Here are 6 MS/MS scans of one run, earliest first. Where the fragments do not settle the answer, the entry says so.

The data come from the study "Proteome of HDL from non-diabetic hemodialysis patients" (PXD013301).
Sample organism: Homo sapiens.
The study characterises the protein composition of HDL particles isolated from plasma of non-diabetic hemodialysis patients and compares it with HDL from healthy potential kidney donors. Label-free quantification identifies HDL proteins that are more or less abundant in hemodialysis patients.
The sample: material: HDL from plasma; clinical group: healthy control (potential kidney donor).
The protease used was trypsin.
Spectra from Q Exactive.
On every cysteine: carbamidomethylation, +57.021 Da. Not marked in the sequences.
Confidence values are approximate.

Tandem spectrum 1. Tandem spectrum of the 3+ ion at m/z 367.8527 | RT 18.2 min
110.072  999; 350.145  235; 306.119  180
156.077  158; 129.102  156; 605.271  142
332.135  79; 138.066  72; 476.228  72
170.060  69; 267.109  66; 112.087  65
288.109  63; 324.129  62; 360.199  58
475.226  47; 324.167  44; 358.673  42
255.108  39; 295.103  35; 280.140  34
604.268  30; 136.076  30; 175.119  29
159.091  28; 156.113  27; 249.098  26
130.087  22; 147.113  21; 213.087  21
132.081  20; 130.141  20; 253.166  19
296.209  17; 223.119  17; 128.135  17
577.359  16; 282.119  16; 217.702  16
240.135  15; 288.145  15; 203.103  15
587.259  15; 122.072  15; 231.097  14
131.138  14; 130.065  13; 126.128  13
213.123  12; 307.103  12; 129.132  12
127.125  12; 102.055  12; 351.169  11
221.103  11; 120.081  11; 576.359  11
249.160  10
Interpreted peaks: no assignments
Ranking: no peptide assigned
Neutral mass: 1100.536 Da

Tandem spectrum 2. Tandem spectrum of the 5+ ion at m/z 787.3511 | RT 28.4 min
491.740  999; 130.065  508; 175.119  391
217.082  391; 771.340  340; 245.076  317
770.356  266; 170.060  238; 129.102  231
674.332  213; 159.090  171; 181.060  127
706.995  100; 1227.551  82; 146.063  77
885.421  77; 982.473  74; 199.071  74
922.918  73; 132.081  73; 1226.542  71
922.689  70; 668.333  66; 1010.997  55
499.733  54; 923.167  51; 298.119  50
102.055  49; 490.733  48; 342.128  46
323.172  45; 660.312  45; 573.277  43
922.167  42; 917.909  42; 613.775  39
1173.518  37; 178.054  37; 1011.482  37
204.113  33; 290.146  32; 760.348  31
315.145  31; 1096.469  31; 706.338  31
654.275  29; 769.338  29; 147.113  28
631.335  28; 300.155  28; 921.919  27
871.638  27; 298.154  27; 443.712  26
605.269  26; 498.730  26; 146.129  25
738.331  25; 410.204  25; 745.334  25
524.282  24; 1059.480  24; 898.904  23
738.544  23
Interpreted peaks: no assignments
Ranking: not identified
Neutral mass: 3931.719 Da

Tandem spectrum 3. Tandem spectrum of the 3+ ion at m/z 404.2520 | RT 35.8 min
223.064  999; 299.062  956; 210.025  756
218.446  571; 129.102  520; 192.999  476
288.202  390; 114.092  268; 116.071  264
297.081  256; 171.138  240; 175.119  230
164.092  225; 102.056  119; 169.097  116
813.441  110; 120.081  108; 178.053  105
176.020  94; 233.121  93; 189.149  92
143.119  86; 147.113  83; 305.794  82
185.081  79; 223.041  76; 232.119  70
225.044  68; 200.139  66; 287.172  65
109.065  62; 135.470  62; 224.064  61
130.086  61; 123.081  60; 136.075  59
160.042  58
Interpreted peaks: no assignments
Ranking: no confident match
Neutral mass: 1209.734 Da

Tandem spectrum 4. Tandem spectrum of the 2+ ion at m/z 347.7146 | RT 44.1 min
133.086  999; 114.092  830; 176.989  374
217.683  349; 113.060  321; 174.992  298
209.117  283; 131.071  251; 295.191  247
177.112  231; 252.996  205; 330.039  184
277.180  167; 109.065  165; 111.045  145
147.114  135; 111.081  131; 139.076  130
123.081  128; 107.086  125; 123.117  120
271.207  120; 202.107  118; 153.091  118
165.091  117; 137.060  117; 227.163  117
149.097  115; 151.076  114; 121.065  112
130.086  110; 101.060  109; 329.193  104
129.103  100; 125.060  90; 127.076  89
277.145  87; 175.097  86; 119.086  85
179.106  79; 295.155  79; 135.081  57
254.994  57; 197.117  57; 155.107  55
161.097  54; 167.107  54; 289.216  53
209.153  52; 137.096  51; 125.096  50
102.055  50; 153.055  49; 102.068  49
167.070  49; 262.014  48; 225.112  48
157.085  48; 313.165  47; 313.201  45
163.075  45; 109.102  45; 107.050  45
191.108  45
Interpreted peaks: no assignments
Ranking: none found
Neutral mass: 693.415 Da

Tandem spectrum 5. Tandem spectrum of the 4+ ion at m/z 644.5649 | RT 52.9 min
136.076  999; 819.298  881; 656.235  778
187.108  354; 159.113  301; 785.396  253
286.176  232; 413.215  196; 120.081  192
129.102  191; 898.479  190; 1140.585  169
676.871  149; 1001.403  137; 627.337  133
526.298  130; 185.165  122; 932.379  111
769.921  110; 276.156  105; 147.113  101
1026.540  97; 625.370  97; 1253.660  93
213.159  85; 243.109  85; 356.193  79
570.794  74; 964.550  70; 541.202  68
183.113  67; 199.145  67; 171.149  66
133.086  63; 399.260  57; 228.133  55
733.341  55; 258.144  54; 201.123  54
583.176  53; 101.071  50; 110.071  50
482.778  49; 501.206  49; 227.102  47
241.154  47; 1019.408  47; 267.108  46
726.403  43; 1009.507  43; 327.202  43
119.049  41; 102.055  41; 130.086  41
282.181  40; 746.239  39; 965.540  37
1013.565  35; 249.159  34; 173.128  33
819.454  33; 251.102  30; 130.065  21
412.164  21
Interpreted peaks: no assignments
Ranking: not identified
Neutral mass: 2574.230 Da

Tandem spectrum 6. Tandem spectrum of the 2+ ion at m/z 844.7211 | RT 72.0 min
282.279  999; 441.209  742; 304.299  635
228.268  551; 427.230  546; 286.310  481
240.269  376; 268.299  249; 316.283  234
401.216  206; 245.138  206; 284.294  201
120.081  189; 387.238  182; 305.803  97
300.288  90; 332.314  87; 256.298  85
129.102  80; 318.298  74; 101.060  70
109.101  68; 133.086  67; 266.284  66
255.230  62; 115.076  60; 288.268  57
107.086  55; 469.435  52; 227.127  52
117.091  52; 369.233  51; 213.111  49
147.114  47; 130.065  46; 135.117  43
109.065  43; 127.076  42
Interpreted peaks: no assignments
Ranking: not identified
Neutral mass: 1687.428 Da